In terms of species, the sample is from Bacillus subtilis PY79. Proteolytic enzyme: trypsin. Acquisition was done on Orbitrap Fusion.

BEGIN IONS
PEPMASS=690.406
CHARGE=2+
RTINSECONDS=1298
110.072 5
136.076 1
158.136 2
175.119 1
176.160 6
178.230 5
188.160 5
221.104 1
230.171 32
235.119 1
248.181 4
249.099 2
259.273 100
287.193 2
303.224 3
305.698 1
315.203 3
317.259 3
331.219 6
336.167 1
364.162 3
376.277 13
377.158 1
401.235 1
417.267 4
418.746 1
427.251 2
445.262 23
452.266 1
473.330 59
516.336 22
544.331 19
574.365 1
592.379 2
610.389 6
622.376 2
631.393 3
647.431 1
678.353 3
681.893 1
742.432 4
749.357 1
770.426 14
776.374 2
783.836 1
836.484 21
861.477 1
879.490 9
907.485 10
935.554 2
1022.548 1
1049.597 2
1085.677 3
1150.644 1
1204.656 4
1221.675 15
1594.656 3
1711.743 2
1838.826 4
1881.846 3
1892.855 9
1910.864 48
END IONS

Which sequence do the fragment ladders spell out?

Neutral precursor mass: 1378.797 Da, from m/z 690.406 at charge 2+.

y-ion series, C-terminus onward, starting at 19.018 (water plus a proton):
y1 376.277: +357.259 = K(+229.16)
y2 473.330: +97.053 = P
y3 610.389: +137.059 = H
y5 836.484: +226.095 = possibly E + P (order not shown)
y6 935.554: +99.070 = V
y7 1049.597: +114.043 = N
Difference between MH+ and the last y ion: 330.21 = T with the terminal +229.16

b ladder from the N-terminus, baseline proton = 1.007:
b1 331.219: +330.212 = T with the terminal +229.16
b2 445.262: +114.043 = N
b3 544.331: +99.069 = V
b5 770.426: +226.095 = possibly E + P (order not shown)
b6 907.485: +137.059 = H
Gap from the last b ion to MH+ - H2O: 454.31 = possibly K(+229.16) + P (order not shown)

From these steps alone: (tmt)-TNV<gap 226.095>HPK(tmt).

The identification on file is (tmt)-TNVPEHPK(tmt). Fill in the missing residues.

PE accounts for the 226.095 gap (calc. 226.095).
Peptide mass: 1378.797 Da (calculated).

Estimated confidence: 99%
Fragment matches:
y2+	473.330
intact tag	230.171
b2+	445.262
a3+	516.336
y5+	836.484
b3+	544.331
b5+	770.426
y1+	376.277
b6+	907.485
a6+	879.490
y3+	610.389
b1+	331.219
H immonium	110.072
a5+	742.432
a2+	417.267
internal-PEH	364.162
a1+	303.224
b2-H2O+	427.251
y7+	1049.597
y3-H2O+	592.379
y6+	935.554
precursor-NH3++	681.893
internal-HP	235.119
y5++	418.746